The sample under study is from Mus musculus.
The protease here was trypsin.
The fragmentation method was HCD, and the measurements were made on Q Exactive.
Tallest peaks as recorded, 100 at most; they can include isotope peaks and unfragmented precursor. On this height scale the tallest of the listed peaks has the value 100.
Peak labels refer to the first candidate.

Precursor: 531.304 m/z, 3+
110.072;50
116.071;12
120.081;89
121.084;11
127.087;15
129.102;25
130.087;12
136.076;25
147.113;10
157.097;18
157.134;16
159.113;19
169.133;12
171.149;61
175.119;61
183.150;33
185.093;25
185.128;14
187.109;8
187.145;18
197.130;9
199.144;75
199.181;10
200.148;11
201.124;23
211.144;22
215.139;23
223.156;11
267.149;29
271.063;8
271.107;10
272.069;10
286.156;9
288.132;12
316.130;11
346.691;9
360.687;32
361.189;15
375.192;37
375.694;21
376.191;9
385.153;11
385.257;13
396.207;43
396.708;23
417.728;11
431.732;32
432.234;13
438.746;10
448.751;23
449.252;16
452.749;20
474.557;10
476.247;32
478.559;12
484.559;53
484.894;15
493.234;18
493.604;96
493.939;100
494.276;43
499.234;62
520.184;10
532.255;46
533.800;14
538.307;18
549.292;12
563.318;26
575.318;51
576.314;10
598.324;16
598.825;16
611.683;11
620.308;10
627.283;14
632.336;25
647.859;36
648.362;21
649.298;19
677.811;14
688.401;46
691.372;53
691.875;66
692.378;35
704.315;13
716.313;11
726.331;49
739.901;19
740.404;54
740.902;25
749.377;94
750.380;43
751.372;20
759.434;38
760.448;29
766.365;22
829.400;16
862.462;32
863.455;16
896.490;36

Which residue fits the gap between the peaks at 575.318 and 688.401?
The observed gap, 113.083, agrees with the residue mass of leucine or isoleucine (L/I), 113.084.

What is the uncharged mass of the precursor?
M = (m/z − 1.00728) × 3 = 1590.890 Da.

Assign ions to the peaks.
y14(3+) 13C (493.939), y14(3+) (493.604), y13(2+) 13C (691.875), y1 (175.119), y13(2+) (691.372), y5 (575.318), imm H (110.072), y6 (688.401), y14(3+) 13C2 (494.276), y7 (759.434), y8 (896.490), y12(2+) (647.859), y13(2+) 13C2 (692.378), a2 (183.150), y4 (476.247), y8(2+) (448.751), b2 (211.144), y12(2+) 13C (648.362), b9(2+) (452.749), y14(2+) (739.901), y8(2+) 13C (449.252), y11(2+) 13C (598.825), y11(2+) (598.324), y10(2+) (533.800)

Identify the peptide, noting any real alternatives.
LPSVEGLHAIVVSDR - 0.99